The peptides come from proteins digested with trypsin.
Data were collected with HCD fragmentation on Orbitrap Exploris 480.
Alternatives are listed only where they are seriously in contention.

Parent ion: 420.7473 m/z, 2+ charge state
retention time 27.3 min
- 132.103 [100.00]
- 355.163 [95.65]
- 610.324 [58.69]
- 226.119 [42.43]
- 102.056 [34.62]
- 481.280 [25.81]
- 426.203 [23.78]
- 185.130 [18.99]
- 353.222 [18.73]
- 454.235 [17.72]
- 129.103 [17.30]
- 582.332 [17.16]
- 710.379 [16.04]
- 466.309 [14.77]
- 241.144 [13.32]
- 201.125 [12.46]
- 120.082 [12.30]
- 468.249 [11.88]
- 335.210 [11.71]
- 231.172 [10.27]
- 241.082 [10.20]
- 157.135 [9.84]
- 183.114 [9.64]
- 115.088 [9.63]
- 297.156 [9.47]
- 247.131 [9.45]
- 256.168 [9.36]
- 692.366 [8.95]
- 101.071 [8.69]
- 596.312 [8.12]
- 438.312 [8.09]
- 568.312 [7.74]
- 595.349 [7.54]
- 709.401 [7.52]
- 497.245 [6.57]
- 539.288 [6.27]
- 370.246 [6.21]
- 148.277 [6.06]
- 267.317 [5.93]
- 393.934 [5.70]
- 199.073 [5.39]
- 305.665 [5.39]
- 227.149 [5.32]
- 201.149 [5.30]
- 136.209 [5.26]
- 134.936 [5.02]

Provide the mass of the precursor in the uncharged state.
M = (m/z − 1.00728) × 2 = 839.480 Da.

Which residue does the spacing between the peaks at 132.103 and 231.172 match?
The spacing of 99.069 matches valine (V), whose residue mass is 99.068.

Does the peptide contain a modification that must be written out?
No, nothing to report.

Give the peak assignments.
132.103 -> y1; 355.163 -> internal PQE; 610.324 -> b6; 102.056 -> E immonium; 481.280 -> b5; 426.203 -> internal APQE; 185.130 -> b2; 353.222 -> b4; 454.235 -> internal PQEV; 582.332 -> a6; 710.379 -> y7-NH3; 335.210 -> b4-H2O; 231.172 -> y2; 157.135 -> a2; 297.156 -> internal APQ; 256.168 -> b3; 692.366 -> b7-NH3; 101.071 -> Q immonium; 709.401 -> b7

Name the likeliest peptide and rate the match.
IAAPQEVL - 99%

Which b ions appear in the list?
b2, b3, b4, b5, b6 and b7.

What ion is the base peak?
The m/z 132.103 peak is y1, meaning the last residue (L), charge 1+.